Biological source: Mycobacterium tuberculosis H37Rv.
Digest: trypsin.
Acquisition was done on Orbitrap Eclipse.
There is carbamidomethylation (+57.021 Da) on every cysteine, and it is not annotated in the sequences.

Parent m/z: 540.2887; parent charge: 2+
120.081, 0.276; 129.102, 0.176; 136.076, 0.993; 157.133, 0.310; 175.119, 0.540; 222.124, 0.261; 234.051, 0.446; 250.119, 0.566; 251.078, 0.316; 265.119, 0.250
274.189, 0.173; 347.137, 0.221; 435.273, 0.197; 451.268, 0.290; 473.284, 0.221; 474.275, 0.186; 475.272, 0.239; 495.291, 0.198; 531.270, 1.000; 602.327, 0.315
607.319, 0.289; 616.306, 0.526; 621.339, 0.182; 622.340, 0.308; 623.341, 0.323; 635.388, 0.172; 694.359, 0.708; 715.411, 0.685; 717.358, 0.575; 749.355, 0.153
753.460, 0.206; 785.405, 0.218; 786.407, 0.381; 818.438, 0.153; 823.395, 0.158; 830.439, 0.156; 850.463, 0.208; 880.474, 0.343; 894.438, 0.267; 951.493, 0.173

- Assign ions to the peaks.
  136.076: imm. Y | 175.119: y1 | 451.268: y3 | 635.388: y5 | 880.474: y7 | 951.493: y8

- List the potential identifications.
  QAMNAILYR
Confidence: 99%